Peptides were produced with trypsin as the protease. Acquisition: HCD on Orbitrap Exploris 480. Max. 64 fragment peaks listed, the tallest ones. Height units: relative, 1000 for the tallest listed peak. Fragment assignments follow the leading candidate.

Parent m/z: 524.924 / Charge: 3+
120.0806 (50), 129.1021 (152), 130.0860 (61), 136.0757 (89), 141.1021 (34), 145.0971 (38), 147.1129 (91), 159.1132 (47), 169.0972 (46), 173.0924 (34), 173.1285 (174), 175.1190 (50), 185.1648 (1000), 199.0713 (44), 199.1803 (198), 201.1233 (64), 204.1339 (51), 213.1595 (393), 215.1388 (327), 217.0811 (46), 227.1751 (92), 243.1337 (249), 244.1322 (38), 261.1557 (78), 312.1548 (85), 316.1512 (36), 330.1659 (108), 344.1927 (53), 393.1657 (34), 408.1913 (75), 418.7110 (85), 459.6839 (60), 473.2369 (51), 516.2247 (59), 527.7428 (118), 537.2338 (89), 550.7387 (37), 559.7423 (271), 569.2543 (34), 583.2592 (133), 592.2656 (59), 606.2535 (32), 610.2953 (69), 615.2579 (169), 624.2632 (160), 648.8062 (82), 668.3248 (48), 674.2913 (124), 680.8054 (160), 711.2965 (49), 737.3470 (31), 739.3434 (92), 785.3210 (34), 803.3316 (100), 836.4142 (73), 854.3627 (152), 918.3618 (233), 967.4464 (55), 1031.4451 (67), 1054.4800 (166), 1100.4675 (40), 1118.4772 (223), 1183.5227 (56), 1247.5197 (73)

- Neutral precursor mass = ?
  Using (m/z − 1.00728) × 3, the mass is 1571.750 Da.

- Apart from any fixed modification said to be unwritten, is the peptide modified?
  Yes, modified as follows: oxidation on M11.

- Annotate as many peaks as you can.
  129.10	y1-H2O
130.09	y1-NH3
147.11	y1
173.13	internal SL-CO
185.16	a2
199.07	internal ES-H2O
199.18	internal LL-CO
201.12	internal SL
204.13	y2
213.16	b2
215.14	internal LE-CO
217.08	internal ES
227.18	internal LL
243.13	internal LE
244.13	y3-NH3
261.16	y3
312.15	internal LES-H2O
316.15	internal SLD
330.17	internal LES
344.19	y4-CH4SO
393.17	y7-H2O 2+
408.19	y4
459.68	y8 2+
473.24	y5-CH4SO
516.22	y9 2+
527.74	y10-CH4SO 2+
537.23	y5
550.74	y10-H2O 2+
559.74	y10 2+
592.27	y11-CH4SO 2+
610.30	y6-CH4SO
615.26	y11-H2O 2+
624.26	y11 2+
648.81	y12-CH4SO 2+
674.29	y6
680.81	y12 2+
737.35	y13 2+
785.32	y7-H2O
803.33	y7
854.36	y8-CH4SO
918.36	y8
967.45	y9-CH4SO
1031.45	y9
1054.48	y10-CH4SO
1100.47	y10-H2O
1118.48	y10
1183.52	y11-CH4SO
1247.52	y11

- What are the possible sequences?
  {"VLLESLDEHEM[Oxidation]GGK": 0.99}

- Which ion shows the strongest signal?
  m/z 185.1648 is identified as a2, representing the first 2 residues (VL), charge 1+, minus CO.

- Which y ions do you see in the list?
  y1, y2, y3, y4, y5, y6, y7, y8, y9, y10, y11, y12 and y13.